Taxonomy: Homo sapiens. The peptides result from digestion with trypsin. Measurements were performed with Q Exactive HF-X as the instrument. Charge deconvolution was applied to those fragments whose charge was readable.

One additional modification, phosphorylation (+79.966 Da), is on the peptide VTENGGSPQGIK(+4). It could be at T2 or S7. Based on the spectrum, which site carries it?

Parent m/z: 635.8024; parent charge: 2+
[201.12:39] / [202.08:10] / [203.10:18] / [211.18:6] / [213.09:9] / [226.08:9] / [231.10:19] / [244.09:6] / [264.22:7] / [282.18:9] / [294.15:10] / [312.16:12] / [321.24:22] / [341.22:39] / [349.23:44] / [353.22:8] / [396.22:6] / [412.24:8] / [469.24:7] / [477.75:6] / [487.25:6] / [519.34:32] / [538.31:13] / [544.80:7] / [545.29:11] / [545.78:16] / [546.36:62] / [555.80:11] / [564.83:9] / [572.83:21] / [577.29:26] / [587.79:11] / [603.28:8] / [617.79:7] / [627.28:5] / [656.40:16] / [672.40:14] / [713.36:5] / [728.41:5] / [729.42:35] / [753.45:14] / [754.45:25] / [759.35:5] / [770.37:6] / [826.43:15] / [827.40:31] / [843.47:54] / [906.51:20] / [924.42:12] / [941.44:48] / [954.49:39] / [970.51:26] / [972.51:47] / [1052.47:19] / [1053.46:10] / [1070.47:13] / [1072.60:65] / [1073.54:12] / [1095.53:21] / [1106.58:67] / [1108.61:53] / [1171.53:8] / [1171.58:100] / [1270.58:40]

S7 is the site: VTENGGS(ph)PQGIK(+4). The ions b2 at 201.12, y8 at 827.40 and y9 at 941.44 fit S7 and not T2.

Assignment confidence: 99%
Ions assigned:
mz,ion
546.36,y5
843.47,y9-H3PO4
941.44,y9
972.51,y10-H3PO4
201.12,b2
729.42,y8-H3PO4
827.40,y8
321.24,y3
1052.47,y10-H2O
672.40,y7-H3PO4
312.16,b3-H2O
1073.54,y11-H3PO4
924.42,y9-NH3
1053.46,y10-NH3
1171.53,y11
264.22,y2
770.37,y7
396.22,internal PQGI
713.36,y6